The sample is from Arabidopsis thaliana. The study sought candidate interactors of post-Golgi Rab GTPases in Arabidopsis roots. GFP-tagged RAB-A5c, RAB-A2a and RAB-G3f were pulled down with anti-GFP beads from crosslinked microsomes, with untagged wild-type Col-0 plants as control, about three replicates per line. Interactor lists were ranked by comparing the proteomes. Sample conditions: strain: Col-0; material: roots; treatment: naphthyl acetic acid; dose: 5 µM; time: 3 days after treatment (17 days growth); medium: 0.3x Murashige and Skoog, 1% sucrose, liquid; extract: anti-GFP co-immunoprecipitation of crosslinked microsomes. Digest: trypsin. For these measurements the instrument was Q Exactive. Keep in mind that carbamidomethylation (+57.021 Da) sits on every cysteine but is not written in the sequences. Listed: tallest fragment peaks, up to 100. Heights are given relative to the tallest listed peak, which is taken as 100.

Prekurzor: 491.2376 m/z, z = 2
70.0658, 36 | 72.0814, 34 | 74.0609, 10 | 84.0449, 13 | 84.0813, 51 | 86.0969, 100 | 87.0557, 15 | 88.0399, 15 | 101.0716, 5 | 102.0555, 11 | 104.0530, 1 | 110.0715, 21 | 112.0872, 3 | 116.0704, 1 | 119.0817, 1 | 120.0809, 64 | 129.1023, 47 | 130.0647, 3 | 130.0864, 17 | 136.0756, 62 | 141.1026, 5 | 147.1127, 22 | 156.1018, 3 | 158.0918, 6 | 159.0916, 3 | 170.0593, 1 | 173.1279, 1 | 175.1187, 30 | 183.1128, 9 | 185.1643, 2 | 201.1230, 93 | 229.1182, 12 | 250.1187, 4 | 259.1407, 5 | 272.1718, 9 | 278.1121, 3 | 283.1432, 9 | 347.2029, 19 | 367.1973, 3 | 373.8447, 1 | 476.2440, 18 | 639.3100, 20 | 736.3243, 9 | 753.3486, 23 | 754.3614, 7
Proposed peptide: DLNYEATR
Match confidence: 99%
Not ruled out: none
Formula: C41H64N12O16
Matched intensity: 57%
Cleavages seen: 5 of 7
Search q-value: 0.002
Observed mass: 980.461 Da
Order not fixed by the main ion series: D1-L2, A6-T7
Fragment ions:
74.06: imm(T)
84.04: imm(E-H2O)
86.10: imm(L/I)
87.06: imm(N)
88.04: a1+
102.06: imm(E)
112.09: imm(R-NH3)
136.08: imm(Y)
158.09: y1-NH3+
175.12: y1+
201.12: a2+
229.12: b2+
250.12: internal-NY-CO
259.14: y2-NH3+
278.11: internal-NY
347.20: y3+
476.24: y4+
639.31: y5+
736.32: y6-NH3+
753.35: y6+